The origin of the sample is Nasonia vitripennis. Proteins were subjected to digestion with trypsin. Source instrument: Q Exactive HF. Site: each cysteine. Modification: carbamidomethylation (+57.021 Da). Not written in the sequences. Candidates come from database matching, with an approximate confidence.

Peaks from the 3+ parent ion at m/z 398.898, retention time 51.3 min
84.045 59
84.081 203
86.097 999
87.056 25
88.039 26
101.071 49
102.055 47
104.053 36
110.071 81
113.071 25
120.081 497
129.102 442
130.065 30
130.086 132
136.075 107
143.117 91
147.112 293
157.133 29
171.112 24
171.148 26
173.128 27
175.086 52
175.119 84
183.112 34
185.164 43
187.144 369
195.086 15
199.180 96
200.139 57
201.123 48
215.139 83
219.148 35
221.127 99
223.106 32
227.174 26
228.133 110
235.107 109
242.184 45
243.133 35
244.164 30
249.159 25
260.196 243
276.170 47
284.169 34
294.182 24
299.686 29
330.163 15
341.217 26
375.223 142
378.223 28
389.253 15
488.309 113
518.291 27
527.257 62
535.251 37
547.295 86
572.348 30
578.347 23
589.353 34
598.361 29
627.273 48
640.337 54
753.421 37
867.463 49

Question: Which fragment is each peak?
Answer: 84.045 Imm-E-18; 84.081 Imm-K-17; 86.097 Imm-L/I; 87.056 Imm-N; 102.055 Imm-E; 110.071 Imm-H; 129.102 y1-18; 130.086 y1-17; 147.112 y1; 187.144 a2; 215.139 b2; 284.169 y2; 341.217 int(IIN); 527.257 y4; 640.337 y5; 753.421 y6; 867.463 y7

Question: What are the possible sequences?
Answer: TIINLLNEHK
Probability: 95%
Probably mixed in: FKIESTIDLK (3+), giving 260.196 y2; 276.170 b2; 375.223 y3; 389.253 b3; 488.309 y4; 518.291 b4; 589.353 y5